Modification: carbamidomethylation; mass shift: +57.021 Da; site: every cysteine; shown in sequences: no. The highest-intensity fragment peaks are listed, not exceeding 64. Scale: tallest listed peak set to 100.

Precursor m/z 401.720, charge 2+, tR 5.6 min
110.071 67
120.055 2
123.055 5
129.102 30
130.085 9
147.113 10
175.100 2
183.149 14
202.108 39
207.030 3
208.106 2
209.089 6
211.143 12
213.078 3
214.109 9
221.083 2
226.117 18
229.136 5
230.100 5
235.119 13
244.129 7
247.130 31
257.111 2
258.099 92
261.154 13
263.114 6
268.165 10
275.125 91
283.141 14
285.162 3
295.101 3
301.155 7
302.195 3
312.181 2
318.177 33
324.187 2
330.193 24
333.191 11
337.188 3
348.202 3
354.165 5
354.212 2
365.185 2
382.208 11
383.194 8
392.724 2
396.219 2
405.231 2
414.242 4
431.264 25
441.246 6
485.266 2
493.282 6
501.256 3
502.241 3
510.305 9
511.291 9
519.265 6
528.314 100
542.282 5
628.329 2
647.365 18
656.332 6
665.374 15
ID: HHPLGNK (prob. 99%)
Calculated monoisotopic mass: 801.4246 Da
Intensity explained: 63%
Bond coverage: 6 of 6
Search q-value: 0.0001
Residues the ladder does not order: none
Fragment annotation: 110.071 [H immonium] | 129.102 [y1-H2O+] | 130.085 [y1-NH3+] | 147.113 [y1+] | 183.149 [internal PL-CO] | 211.143 [internal PL] | 235.119 [internal HP] | 244.129 [y2-NH3+] | 247.130 [a2+] | 257.111 [b2-H2O+] | 261.154 [y2+] | 268.165 [internal PLG] | 275.125 [b2+] | 301.155 [y3-NH3+] | 318.177 [y3+] | 333.191 [y6++] | 348.202 [internal HPL] | 354.165 [b3-H2O+] | 382.208 [internal PLGN] | 431.264 [y4+] | 485.266 [b4+] | 511.291 [y5-NH3+] | 528.314 [y5+] | 542.282 [b5+] | 628.329 [a6+] | 656.332 [b6+] | 665.374 [y6+]

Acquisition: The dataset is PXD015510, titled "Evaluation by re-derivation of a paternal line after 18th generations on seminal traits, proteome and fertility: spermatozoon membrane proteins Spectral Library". Species sampled: Oryctolagus cuniculus cuniculus. The study asks whether 18 generations of selection for daily growth in a paternal rabbit line changed seminal traits, seminal plasma and sperm proteome, and fertility, comparing two groups re-derived from vitrified embryos. This dataset is the spectral library for spermatozoon membrane proteins, built from a pool of all membrane samples. The sample: strain: paternal line R; material: spermatozoa. Proteolysis was carried out with trypsin. Spectra from TripleTOF 5600.